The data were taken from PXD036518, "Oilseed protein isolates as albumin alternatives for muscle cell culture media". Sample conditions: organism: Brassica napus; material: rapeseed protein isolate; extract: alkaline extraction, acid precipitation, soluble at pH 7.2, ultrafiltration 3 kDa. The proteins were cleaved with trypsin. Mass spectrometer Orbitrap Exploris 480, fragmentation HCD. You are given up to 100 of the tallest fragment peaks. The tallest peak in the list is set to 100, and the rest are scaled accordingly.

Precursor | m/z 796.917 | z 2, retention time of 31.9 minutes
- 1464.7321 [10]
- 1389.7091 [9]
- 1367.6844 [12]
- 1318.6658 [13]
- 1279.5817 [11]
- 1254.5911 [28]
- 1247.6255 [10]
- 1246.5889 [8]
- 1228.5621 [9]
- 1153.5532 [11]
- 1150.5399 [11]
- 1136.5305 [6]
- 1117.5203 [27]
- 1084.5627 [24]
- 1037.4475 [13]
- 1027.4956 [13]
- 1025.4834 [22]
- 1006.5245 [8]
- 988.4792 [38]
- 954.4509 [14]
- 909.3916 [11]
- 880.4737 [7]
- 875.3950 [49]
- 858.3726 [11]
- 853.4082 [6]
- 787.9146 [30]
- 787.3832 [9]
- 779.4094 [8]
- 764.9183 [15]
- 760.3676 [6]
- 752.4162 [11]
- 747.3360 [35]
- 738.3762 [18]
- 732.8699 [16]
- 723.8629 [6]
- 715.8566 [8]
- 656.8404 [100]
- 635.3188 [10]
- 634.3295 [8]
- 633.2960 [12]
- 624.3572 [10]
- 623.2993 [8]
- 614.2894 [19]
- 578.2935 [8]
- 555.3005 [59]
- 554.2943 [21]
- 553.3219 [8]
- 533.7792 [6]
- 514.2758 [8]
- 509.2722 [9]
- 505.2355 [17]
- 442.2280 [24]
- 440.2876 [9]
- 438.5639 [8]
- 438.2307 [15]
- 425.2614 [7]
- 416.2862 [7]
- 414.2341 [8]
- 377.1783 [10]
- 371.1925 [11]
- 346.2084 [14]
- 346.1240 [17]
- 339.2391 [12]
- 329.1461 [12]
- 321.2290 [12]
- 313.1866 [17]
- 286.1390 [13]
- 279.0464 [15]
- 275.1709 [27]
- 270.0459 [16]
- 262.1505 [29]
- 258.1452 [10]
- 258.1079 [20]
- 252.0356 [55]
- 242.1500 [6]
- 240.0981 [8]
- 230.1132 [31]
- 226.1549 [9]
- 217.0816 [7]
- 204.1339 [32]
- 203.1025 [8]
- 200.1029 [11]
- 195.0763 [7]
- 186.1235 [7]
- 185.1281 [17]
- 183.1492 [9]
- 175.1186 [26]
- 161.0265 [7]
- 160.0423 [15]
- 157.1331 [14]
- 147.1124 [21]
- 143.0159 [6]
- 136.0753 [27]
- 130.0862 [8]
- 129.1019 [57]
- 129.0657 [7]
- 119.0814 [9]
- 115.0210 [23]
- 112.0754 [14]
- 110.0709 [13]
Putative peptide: KPITQATDGTAYAAGK - confident
Molecular formula: C69H113N19O24; Calculated monoisotopic mass: 1591.8206 Da; Share of listed intensity explained: 34%; Backbone bonds with an ion: 13 of 15; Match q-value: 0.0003; Measured neutral mass: 1591.819 Da; Order not fixed by the main ion series: G9-A11
Ion assignments: 129.10: y1-18, 130.09: y1-17, 136.08: imm Y, 147.11: y1, 186.12: y2-18, 200.10: internal AAG, 204.13: y2, 226.15: b2, 230.11: internal GTA, 258.15: y3-17, 275.17: y3, 321.23: b3-18, 339.24: b3, 346.21: y4, 414.23: internal ITQA, 440.29: b4, 509.27: y5, 533.78: b11-18(2+), 723.86: b15(2+), 732.87: y15(2+), 738.38: y8, 787.91: prec-18(2+), 853.41: y9, 954.45: y10, 1025.48: y11, 1084.56: b11, 1136.53: y12-17, 1153.55: y12, 1247.63: b12, 1254.59: y13, 1318.67: b13, 1367.68: y14, 1389.71: b14, 1464.73: y15